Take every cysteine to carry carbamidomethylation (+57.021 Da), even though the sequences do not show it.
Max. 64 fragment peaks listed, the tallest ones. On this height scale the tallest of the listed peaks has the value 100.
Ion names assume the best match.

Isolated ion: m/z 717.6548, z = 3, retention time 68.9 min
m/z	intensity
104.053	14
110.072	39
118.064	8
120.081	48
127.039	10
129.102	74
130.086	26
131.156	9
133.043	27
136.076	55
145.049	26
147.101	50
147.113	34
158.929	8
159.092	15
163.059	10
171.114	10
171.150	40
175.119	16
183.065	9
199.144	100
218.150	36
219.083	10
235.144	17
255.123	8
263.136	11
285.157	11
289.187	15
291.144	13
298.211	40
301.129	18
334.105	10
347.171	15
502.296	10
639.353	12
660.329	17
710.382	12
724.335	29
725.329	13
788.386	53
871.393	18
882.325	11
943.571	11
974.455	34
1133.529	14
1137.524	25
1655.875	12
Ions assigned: 104.053 is imm. M | 110.072 is imm. H | 120.081 is imm. F | 129.102 is y_1-H2O | 130.086 is y_1-NH3 | 133.043 is imm. C(cam) | 136.076 is imm. Y | 147.113 is y_1 | 218.150 is y_2 | 285.157 is internal NVA | 289.187 is y_3 | 334.105 is internal SDM | 502.296 is y_5 | 639.353 is y_6 | 710.382 is y_7 | 724.335 is b_6 | 871.393 is b_7
Peptide candidates:
* KSDMYVFCCSYAHNVAAK, probability 90%
Modifications: only the fixed ones; Calculated mass: 2149.9384 Da; Precursor error: +2.0 ppm; Backbone bonds with an ion: 8 of 17; Protein's organism: Chlamydomonas reinhardtii

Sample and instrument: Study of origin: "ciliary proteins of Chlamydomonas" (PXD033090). Organism(s): Chlamydomonas reinhardtii. Sample conditions: strain: 21gr (CC-1690, mt+); genotype: wild type; material: cilia. The protease here was trypsin. Note that the data were acquired on Q Exactive HF with HCD fragmentation.